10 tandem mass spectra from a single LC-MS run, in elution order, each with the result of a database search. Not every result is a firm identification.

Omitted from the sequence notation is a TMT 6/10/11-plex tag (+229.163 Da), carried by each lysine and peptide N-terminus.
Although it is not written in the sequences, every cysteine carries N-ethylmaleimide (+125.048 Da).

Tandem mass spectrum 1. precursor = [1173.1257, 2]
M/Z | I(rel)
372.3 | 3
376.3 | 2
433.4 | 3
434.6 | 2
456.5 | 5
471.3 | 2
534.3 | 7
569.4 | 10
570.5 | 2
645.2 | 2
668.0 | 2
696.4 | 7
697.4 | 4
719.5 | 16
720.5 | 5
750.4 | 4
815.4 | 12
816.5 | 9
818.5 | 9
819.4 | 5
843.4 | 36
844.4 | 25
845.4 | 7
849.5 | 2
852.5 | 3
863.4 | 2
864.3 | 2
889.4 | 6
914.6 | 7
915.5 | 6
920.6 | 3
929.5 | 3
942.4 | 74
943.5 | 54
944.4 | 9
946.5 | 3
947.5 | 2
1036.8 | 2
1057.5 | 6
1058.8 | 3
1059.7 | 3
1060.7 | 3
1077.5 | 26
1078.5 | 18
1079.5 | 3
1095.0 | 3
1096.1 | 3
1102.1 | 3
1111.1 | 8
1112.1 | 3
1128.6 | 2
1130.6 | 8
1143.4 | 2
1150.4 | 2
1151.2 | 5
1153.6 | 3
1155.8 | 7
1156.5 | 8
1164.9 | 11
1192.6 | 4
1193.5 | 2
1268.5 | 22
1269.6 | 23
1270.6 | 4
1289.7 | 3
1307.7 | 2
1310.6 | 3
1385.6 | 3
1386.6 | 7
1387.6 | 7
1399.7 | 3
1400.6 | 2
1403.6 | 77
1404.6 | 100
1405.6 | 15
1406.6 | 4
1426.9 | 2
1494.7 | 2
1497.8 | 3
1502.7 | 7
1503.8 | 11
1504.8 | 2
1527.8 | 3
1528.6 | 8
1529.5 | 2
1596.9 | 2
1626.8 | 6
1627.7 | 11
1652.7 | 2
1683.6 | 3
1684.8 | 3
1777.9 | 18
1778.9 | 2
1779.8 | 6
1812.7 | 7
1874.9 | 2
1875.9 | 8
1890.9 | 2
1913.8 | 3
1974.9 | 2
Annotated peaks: {"b2": 372.3, "y1": 376.3, "b3": 471.3, "y3": 534.3, "b6": 696.4, "y5": 719.5, "y5 13C": 720.5, "a7": 815.4, "y6": 818.5, "y6 13C": 819.4, "b7": 843.4, "y15++": 889.4, "y7-NH3": 929.5, "b8": 942.4, "b8 13C": 943.5, "y7": 946.5, "y8": 1077.5, "y8 13C": 1078.5, "b10": 1153.6, "p-NH3++": 1164.9, "y9": 1192.6, "y9 13C": 1193.5, "b11": 1268.5, "y11-H2O": 1385.6, "y11-NH3": 1386.6, "y11-NH3 13C": 1387.6, "b12": 1399.7, "b12 13C": 1400.6, "y11": 1403.6, "y12": 1502.7, "b13": 1527.8, "b14": 1626.8, "y15": 1777.9, "y15 13C": 1778.9, "y16": 1874.9}
Interpretation: AAVD[-18.0106]AGFVPNDMQVGQTGK
Est. probability: 90%
PTMs: dehydration on D4; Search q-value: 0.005; Order not shown by the fragments: A1-A2, A5-G6, P9-N10, G15-Q16, T17-G18

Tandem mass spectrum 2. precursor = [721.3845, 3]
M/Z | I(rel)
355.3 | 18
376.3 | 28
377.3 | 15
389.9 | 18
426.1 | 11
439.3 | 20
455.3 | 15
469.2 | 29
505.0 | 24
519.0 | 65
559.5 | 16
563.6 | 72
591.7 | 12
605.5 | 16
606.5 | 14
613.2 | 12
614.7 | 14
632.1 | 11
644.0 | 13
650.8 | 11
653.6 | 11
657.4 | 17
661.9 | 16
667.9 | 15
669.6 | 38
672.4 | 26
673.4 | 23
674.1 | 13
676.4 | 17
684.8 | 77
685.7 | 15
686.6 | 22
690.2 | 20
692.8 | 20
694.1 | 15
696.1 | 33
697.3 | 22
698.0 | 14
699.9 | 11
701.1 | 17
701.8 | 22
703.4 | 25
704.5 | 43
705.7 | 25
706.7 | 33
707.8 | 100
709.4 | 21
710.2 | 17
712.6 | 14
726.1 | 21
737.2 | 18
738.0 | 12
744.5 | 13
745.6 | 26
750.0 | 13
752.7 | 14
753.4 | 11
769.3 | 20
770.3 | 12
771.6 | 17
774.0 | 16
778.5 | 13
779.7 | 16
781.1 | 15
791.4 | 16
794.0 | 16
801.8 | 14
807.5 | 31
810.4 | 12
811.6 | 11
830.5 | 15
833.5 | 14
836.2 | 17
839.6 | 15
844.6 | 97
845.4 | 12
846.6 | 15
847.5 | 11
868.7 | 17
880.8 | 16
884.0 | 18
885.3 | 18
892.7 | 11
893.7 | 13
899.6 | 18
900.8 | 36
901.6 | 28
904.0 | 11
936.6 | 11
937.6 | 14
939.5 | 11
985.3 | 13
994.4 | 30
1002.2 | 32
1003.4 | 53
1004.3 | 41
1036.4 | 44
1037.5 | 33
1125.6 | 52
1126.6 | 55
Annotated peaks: {"b4++": 355.3, "b2-H2O": 439.3, "b6++": 519.0, "y5": 559.5, "y10++": 563.6, "y6": 672.4, "b9++": 696.1, "b4": 709.4, "b10++": 745.6, "y7": 771.6, "y8": 899.6, "b14++ or b5": 937.6, "b6": 1036.4, "b6 13C": 1037.5, "y10": 1125.6}
Interpretation: INHDCVPEQVIAEAIR picked at isotope +1
Est. probability: 99%
PTMs: only the fixed ones; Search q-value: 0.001; Order not shown by the fragments: I1-D4, C5-V6, P7-E8, A12-R16

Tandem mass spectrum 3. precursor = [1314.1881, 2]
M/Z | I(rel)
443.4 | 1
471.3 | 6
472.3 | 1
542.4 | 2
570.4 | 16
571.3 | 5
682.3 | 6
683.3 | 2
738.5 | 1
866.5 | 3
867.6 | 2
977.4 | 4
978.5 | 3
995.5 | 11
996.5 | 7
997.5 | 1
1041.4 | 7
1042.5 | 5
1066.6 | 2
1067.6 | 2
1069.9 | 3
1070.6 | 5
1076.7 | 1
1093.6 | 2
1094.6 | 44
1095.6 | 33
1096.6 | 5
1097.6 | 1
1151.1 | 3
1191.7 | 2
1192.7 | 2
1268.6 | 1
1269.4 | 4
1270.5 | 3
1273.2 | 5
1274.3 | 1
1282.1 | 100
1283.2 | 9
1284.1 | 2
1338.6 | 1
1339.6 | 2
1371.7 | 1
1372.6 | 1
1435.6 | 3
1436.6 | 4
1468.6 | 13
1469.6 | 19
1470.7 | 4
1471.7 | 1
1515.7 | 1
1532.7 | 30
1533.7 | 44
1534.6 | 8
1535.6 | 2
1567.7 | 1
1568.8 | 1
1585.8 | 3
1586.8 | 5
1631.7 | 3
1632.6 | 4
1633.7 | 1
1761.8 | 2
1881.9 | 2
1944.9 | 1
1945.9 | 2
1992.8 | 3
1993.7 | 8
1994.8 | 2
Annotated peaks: {"b3": 471.3, "b3 13C": 472.3, "b4": 570.4, "b4 13C": 571.3, "y5": 682.3, "y5 13C": 683.3, "b7": 866.5, "b7 13C": 867.6, "b8-H2O": 977.4, "b8": 995.5, "b8 13C": 996.5, "y8": 1041.4, "y8 13C": 1042.5, "a9": 1066.6, "b9": 1094.6, "b9 13C": 1095.6, "b10": 1191.7, "b10 13C": 1192.7, "y12": 1435.6, "y13": 1532.7, "b14": 1585.8, "y14": 1631.7}
Interpretation: GAIVPAQEVPPPTVPM[+15.9949]DYSWAR picked at isotope +1
Est. probability: 80%
Close rivals: GAIVPAQEVPPPTVP[+15.9949]MDYSWAR picked at isotope +1 (confidence 10%)

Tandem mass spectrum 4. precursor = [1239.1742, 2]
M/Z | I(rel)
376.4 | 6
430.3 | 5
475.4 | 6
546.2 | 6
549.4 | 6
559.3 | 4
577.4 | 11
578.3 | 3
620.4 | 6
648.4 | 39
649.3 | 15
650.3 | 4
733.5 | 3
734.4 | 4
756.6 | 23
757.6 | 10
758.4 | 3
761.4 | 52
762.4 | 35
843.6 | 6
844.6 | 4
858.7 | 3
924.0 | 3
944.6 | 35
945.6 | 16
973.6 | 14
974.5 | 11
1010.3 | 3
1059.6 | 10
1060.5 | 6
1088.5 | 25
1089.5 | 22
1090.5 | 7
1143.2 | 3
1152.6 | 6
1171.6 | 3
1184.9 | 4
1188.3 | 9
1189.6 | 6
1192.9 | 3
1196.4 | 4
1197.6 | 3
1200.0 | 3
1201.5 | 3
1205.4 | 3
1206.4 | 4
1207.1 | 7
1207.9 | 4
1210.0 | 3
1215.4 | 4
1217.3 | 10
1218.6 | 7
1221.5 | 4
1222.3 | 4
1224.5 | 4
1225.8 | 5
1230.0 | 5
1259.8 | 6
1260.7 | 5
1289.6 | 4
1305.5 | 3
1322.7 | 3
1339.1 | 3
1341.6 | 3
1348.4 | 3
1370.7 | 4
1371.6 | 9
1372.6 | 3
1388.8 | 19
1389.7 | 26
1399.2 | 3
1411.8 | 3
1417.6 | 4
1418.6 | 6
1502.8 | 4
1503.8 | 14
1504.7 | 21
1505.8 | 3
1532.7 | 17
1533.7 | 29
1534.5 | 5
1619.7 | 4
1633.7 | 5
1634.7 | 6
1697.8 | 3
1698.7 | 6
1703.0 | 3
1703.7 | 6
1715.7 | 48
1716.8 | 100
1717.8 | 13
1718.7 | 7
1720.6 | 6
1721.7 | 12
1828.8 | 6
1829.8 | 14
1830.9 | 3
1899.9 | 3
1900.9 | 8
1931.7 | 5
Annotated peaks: {"y1": 376.4, "b2": 430.3, "y2": 475.4, "y3": 546.2, "a3": 549.4, "b3-H2O": 559.3, "b3": 577.4, "b3 13C": 578.3, "a4": 620.4, "b4": 648.4, "b4 13C": 649.3, "a5": 733.5, "y5": 756.6, "y5 13C": 757.6, "b5": 761.4, "y6": 843.6, "y7": 944.6, "b7": 973.6, "b7 13C": 974.5, "y8": 1059.6, "b8": 1088.5, "y9-NH3": 1171.6, "a9": 1189.6, "y10": 1259.8, "y11-H2O": 1370.7, "y11": 1388.8, "a11": 1389.7, "b11": 1417.6, "y12": 1503.8, "a12": 1504.7, "b12": 1532.7, "b13": 1633.7, "b13 13C": 1634.7, "y14-H2O": 1697.8, "y14-NH3": 1698.7, "y14": 1715.7, "y16": 1899.9}
Interpretation: VTFALPDDEAEDTSPLAVK picked at isotope +1
Est. probability: 99%
PTMs: only the fixed ones; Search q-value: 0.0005; Order not shown by the fragments: V1-T2, P6-D7, A10-E11, P15-L16

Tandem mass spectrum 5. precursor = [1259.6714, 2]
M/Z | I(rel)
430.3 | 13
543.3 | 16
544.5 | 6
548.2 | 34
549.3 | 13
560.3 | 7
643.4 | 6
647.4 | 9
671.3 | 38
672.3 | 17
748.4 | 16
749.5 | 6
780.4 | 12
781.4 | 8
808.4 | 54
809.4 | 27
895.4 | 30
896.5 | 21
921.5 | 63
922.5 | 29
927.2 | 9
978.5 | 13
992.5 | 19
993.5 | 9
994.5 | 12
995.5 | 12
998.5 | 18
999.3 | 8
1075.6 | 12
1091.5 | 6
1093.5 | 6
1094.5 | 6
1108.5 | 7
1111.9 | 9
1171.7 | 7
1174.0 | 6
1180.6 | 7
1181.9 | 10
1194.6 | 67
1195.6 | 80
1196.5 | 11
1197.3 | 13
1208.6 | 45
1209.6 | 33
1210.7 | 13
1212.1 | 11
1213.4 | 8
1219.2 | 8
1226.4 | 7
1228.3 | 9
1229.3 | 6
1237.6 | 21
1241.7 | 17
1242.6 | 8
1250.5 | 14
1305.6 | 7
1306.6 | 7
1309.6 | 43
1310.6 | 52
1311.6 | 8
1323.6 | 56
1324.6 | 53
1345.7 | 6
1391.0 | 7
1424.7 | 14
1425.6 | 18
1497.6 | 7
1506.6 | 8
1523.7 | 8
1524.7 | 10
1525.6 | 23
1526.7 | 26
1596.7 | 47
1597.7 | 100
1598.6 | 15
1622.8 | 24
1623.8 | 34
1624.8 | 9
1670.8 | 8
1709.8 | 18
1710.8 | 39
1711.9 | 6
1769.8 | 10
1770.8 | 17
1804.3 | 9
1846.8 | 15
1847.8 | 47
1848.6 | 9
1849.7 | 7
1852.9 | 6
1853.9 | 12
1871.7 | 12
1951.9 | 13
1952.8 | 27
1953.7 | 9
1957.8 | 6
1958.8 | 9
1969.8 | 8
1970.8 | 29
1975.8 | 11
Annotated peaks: {"b2": 430.3, "b3": 543.3, "b3 13C": 544.5, "y4": 548.2, "y4 13C": 549.3, "a4": 643.4, "y5": 647.4, "b4": 671.3, "b4 13C": 672.3, "y6": 748.4, "y6 13C": 749.5, "a5": 780.4, "b5": 808.4, "b5 13C": 809.4, "y7": 895.4, "y7 13C": 896.5, "b6": 921.5, "b6 13C": 922.5, "b7": 992.5, "b7 13C": 993.5, "y8": 994.5, "b8-H2O": 1075.6, "b8": 1093.5, "a9": 1180.6, "y10": 1194.6, "b9": 1208.6, "b9 13C": 1209.6, "b10-H2O": 1305.6, "y11": 1309.6, "b10": 1323.6, "b10 13C": 1324.6, "y12": 1424.7, "b12": 1523.7, "y13": 1525.6, "y13 13C": 1526.7, "y14": 1596.7, "b13": 1622.8, "y15": 1709.8, "b14": 1769.8, "y16": 1846.8, "b15-H2O": 1852.9, "b15-NH3": 1853.9, "y17-NH3": 1957.8}
Interpretation: AELQHIATDDSLVFTVPEFR picked at isotope +1
Est. probability: 99%
PTMs: only the fixed ones; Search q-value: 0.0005; Order not shown by the fragments: A1-E2, S11-L12, P17-R20

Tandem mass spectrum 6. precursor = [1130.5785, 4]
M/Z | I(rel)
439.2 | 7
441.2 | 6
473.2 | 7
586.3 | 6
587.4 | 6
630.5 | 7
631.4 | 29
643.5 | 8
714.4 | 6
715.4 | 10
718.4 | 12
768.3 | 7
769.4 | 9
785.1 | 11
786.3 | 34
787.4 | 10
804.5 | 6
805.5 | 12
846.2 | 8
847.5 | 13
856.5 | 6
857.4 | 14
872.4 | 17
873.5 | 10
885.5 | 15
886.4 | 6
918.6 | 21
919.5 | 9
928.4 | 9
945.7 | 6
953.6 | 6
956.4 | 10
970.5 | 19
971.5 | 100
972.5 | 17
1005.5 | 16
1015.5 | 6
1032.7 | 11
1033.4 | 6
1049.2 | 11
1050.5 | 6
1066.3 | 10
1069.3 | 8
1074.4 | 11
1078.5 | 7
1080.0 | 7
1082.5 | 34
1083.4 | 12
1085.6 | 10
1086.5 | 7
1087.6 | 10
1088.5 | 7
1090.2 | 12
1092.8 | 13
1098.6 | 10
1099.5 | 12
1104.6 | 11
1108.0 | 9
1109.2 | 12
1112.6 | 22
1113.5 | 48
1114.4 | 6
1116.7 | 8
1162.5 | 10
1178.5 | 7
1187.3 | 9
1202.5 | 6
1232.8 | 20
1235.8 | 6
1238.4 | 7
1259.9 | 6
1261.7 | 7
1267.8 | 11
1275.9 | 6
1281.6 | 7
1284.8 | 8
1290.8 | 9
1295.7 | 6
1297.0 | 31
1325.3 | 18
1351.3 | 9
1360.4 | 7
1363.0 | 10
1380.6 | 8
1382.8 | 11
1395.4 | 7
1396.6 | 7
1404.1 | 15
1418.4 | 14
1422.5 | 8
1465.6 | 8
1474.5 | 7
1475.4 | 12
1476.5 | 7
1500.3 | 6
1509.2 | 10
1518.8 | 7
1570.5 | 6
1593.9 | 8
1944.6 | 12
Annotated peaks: {"b2": 473.2, "y4": 631.4, "b4": 643.5, "y5": 718.4, "y12++": 786.3, "y6": 805.5, "b6": 872.4, "b6 13C": 873.5, "b13++": 918.6, "y7-H2O": 1015.5, "b15++": 1032.7, "y7": 1033.4, "b8": 1082.5, "b8 13C": 1083.4, "b9-NH3": 1162.5, "y9": 1281.6, "b21++": 1325.3, "b22++": 1382.8, "y10": 1396.6, "b23++": 1418.4, "b25-H2O++": 1509.2, "y12": 1570.5, "b32++": 1944.6}
Interpretation: NEGITQPLPDSPKPMGTDQAIDALSSDFTCSSPTGK picked at isotope +1
Est. probability: 98%
PTMs: only the fixed ones; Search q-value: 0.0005; Order not shown by the fragments: N1-E2, G3-I4, T5-Q6, P7-L8, P9-K13, P14-M15, G16-I21, F28-T29, P33-K36

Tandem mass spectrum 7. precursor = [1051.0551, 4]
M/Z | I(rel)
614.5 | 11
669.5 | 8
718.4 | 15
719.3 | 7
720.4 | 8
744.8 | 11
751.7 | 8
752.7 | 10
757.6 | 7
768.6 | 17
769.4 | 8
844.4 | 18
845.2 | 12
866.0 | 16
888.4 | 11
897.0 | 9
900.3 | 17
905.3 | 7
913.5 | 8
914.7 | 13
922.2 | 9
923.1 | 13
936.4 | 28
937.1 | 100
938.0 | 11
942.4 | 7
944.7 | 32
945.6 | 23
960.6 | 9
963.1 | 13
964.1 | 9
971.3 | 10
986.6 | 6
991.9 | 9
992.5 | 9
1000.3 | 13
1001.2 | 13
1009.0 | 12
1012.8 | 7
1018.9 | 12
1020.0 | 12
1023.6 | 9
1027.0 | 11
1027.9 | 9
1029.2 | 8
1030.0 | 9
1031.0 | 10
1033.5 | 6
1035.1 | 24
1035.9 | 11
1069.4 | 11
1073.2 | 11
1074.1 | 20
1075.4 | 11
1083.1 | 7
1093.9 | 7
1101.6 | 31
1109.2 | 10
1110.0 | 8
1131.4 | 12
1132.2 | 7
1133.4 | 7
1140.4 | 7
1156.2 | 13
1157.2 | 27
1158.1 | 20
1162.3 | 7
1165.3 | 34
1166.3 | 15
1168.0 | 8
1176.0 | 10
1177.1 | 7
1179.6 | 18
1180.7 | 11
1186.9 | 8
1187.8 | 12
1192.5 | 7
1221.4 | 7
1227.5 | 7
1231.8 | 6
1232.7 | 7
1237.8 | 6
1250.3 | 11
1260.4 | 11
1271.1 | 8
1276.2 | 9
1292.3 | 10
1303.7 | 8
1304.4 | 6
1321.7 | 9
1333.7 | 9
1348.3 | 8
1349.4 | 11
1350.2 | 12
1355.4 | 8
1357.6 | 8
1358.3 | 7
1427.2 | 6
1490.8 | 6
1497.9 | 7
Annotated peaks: {"b8++": 614.5, "b4": 718.4, "b4 13C": 719.3, "b13++": 923.1, "y15++": 1074.1, "b16++": 1101.6, "b17++": 1165.3, "b8": 1227.5}
Interpretation: FILDGWHEM[+15.9949]EPEN[+0.9840]PLFQPSPSMNNLVAQKK
Est. probability: 25%
Close rivals: FILDGWHEMEP[+15.9949]EN[+0.9840]PLFQPSPSMNNLVAQKK (confidence 20%); FILDGWHEMEPEN[+0.9840]P[+15.9949]LFQPSPSMNNLVAQKK (confidence 10%); other (confidence 45%)

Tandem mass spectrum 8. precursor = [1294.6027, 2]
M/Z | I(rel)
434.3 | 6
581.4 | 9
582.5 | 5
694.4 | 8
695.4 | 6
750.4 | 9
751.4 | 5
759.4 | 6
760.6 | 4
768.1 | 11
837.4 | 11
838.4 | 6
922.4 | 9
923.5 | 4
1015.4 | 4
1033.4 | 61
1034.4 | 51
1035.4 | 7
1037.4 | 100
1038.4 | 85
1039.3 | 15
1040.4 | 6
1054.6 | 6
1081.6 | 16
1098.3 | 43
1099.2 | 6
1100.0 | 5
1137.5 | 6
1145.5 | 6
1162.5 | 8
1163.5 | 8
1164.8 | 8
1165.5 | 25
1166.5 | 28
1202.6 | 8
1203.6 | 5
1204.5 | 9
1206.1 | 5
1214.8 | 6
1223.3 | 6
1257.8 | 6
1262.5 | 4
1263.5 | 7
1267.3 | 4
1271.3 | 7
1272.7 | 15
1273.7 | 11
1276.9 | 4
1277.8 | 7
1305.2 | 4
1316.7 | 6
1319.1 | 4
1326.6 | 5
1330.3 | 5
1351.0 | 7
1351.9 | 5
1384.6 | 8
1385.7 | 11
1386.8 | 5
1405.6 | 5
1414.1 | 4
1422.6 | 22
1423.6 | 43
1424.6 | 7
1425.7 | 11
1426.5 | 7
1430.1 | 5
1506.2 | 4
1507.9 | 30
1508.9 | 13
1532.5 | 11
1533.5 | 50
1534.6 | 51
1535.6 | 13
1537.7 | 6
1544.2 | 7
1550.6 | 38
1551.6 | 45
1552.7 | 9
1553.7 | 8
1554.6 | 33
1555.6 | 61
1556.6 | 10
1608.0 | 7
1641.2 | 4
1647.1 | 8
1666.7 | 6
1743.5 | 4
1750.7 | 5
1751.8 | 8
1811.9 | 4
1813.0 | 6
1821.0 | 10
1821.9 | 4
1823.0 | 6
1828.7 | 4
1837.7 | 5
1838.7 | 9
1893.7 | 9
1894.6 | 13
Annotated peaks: {"b2": 434.3, "b3": 581.4, "b4": 694.4, "y5": 750.4, "y5 13C": 751.4, "y6": 837.4, "y6 13C": 838.4, "b5": 922.4, "b5 13C": 923.5, "y8-H2O": 1015.4, "y8": 1033.4, "b6": 1037.4, "a7": 1137.5, "y9": 1162.5, "b7": 1165.5, "b8": 1262.5, "y11-NH3": 1405.6, "y11": 1422.6, "b9": 1425.7, "b9 13C": 1426.5, "b10-NH3": 1537.7, "y12": 1550.6, "y12 13C": 1551.6, "b10": 1554.6, "b12": 1750.7, "b13": 1837.7, "y14": 1893.7, "y14 13C": 1894.6}
Interpretation: GFFICDQPYEPVSPYSCR picked at isotope +1
Est. probability: 95%
PTMs: only the fixed ones; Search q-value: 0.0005; Order not shown by the fragments: G1-F2, P11-V12, P14-R18

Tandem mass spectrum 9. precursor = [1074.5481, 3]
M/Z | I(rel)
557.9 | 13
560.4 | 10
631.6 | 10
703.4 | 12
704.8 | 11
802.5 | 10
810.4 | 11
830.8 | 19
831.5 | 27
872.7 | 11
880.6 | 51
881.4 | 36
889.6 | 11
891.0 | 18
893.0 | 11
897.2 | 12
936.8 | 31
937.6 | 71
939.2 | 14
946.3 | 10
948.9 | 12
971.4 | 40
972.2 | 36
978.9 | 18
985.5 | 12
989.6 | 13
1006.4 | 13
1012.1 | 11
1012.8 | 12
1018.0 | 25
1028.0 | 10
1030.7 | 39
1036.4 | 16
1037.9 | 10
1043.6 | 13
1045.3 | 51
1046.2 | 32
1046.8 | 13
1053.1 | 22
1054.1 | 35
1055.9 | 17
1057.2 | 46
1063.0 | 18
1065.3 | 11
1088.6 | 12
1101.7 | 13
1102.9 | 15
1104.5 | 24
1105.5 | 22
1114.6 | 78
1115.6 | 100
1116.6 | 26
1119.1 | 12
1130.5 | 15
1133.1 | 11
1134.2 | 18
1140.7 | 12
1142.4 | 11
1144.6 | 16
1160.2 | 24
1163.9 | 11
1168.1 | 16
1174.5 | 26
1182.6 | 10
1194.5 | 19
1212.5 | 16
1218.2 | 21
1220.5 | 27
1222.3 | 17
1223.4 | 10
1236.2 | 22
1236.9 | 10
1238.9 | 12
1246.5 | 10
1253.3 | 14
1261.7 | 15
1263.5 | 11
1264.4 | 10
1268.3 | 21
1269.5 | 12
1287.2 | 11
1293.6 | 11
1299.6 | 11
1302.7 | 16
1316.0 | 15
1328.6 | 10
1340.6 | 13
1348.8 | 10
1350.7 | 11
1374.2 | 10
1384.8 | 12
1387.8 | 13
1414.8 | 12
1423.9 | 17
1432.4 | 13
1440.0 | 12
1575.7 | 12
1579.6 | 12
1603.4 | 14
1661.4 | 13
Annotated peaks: {"b12++": 830.8, "b13++": 880.6, "b14++": 936.8, "b15-H2O++": 971.4, "b16-H2O++": 1045.3, "b16++": 1054.1, "b17++": 1102.9, "y8": 1114.6, "y19++": 1130.5, "y9": 1261.7, "y10": 1348.8}
Interpretation: ENYPCLVDAEGDVISFPPITNSEK picked at isotope +1
Est. probability: 65%
Close rivals: EN[+0.9840]YPCLVDAEGDVISFPPITNSEK (confidence 5%); other (confidence 30%)

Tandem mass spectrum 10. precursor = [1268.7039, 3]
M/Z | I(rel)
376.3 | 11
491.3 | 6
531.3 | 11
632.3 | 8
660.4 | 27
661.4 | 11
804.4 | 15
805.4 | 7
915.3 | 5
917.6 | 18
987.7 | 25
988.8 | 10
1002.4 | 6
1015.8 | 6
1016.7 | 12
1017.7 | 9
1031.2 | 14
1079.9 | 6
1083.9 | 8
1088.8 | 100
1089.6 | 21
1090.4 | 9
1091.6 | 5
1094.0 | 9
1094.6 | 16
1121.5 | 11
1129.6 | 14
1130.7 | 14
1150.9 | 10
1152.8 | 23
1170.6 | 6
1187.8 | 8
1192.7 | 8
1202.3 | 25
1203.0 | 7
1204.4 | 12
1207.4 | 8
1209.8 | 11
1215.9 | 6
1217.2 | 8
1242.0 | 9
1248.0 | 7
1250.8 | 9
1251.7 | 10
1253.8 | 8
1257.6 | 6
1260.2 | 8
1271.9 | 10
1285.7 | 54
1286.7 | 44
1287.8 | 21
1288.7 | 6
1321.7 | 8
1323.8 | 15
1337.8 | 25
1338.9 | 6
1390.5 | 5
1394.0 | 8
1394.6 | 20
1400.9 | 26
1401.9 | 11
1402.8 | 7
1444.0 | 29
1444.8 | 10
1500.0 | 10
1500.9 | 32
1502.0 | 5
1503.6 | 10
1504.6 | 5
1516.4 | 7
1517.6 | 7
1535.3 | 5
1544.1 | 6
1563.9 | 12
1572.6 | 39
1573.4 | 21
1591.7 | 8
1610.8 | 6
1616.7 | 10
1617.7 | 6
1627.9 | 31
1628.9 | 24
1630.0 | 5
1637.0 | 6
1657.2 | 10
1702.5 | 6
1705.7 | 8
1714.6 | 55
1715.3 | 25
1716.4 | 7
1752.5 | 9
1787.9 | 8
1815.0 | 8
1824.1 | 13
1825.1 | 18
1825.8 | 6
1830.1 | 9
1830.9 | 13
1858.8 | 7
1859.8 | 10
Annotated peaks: {"y1": 376.3, "y2": 491.3, "b3": 531.3, "a4": 632.3, "b4": 660.4, "b4 13C": 661.4, "y5": 804.4, "y5 13C": 805.4, "y6": 917.6, "b15++": 987.7, "b8": 1002.4, "y7": 1016.7, "y7 13C": 1017.7, "b16++": 1031.2, "b17++": 1088.8, "y16++": 1094.6, "y8": 1129.6, "y17++": 1150.9, "b18++": 1152.8, "b19++": 1202.3, "y18++": 1207.4, "b20-H2O++": 1250.8, "y19++": 1271.9, "y10": 1285.7, "y10 13C": 1286.7, "b22++": 1337.8, "b12": 1390.5, "b23++": 1394.6, "y11": 1400.9, "y11 13C": 1401.9, "b24++": 1444.0, "y12": 1500.0, "b13": 1503.6, "b13 13C": 1504.6, "y26++": 1572.6, "b14": 1616.7, "b14 13C": 1617.7, "y13": 1627.9, "y13 13C": 1628.9, "y27++": 1637.0, "b28++": 1657.2, "b29++": 1714.6, "y15": 1830.1}
Interpretation: ATEEPSGTGSDELIKSDQVN[+0.9840]GVLVLSLLDK picked at isotope +1
Est. probability: 90%
PTMs: deamidation on N20; Order not shown by the fragments: A1-E3, P5-T8, G9-D11, G21-V22, S26-L28

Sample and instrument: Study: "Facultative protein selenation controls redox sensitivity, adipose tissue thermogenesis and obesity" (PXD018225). Organism: Mus musculus. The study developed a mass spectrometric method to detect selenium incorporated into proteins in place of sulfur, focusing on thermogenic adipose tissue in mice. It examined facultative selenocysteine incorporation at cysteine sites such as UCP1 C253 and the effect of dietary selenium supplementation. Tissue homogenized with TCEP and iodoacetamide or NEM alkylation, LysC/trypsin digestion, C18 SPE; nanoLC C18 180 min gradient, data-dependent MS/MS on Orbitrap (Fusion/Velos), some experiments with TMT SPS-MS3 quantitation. The proteins underwent trypsin digestion. Instrument used: LTQ Orbitrap Velos. Fragmentation used: CID. Fragments were measured at unit resolution, so match them within 0.5 m/z.